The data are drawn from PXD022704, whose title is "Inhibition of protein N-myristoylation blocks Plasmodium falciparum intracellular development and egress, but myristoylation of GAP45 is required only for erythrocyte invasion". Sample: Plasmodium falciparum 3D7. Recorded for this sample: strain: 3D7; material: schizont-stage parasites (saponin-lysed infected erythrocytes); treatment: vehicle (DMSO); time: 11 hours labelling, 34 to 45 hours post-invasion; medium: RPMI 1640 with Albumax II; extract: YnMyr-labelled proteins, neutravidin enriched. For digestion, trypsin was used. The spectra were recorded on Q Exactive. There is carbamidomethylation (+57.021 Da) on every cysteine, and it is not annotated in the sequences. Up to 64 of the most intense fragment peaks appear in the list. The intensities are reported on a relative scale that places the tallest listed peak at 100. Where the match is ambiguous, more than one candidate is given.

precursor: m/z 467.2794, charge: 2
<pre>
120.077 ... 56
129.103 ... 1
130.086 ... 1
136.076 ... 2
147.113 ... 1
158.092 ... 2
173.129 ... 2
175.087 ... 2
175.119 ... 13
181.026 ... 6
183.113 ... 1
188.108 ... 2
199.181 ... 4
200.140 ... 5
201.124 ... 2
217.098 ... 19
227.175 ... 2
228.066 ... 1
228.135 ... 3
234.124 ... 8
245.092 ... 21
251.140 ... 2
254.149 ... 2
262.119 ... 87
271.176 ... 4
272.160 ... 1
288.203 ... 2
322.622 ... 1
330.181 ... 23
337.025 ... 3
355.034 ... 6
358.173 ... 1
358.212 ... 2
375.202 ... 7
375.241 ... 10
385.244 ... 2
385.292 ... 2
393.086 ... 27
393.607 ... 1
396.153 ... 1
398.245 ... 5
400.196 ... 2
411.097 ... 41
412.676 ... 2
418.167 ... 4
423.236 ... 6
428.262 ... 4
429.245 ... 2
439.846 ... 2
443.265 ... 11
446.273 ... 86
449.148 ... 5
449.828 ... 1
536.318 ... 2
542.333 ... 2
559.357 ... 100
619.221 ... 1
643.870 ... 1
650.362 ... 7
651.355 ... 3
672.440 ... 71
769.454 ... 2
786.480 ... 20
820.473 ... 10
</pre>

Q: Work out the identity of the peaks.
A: y1 +R at 175.119, y2 +L at 288.203, y4 +AS at 446.273, y5 +L at 559.357, y6 +I at 672.440, y7 +N at 786.480, b2 +FN at 262.119, b3 +I at 375.202, y1-NH3 at 158.092, y2-NH3 at 271.176, y3-NH3 at 358.212, y4-H2O at 428.262, y4-NH3 at 429.245, y5-NH3 at 542.333, y7-NH3 at 769.454, b2-NH3 at 245.092, b3-NH3 at 358.173, a2 at 234.124, internal SL-CO at 173.129, internal SL-H2O at 183.113, internal IL-CO at 199.181, internal NI-CO at 200.140, internal SL at 201.124, internal IL at 227.175, internal NI at 228.135, internal LAS-H2O at 254.149, internal LAS at 272.160, internal ILAS at 385.244

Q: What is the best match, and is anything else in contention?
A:
1. FNILASLR: 0.99

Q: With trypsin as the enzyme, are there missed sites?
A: Zero.

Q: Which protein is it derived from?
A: very-long-chain (3R)-3-hydroxyacyl-CoA dehydratase (PF3D7_1331600, C0H5F1), residues 127 to 134.

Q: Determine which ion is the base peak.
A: m/z 559.357 is due to y5, that is, the last 5 residues (LASLR), charge 1+.

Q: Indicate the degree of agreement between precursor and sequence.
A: Theory gives m/z 467.2795; the error is then -0.1 ppm.